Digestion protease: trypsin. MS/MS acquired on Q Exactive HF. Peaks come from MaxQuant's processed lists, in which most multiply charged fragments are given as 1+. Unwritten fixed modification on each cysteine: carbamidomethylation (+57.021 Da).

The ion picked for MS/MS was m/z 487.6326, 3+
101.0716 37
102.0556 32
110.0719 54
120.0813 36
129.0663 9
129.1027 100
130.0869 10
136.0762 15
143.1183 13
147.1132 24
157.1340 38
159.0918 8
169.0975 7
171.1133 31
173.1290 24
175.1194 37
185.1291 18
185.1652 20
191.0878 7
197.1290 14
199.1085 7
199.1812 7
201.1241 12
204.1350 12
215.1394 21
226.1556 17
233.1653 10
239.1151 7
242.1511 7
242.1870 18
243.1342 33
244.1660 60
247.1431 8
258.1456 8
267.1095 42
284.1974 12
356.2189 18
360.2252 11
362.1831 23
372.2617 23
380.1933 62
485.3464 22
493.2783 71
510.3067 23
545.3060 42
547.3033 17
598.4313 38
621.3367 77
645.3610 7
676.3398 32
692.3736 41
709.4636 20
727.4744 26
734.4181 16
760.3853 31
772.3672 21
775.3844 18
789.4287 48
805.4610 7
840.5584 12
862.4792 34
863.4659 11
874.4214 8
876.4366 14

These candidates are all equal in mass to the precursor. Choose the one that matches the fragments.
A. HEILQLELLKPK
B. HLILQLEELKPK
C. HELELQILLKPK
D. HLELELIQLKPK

HEILQLELLKPK, choice A.

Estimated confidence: very high, 99%
Fragment matches: 147.1132 [y1], 244.1660 [y2], 372.2617 [y3], 485.3464 [y4], 598.4313 [y5], 727.4744 [y6], 840.5584 [y7], 267.1095 [b2], 380.1933 [b3], 493.2783 [b4], 247.1431 [b4++], 621.3367 [b5], 734.4181 [b6], 863.4659 [b7], 129.1027 [y1-H2O], 130.0869 [y1-NH3], 226.1556 [y2-H2O], 709.4636 [y6-H2O], 362.1831 [b3-H2O], 239.1151 [a2], 356.2189 [int(EIL)], 101.0716 [imm Q], 102.0556 [imm E], 110.0719 [imm H]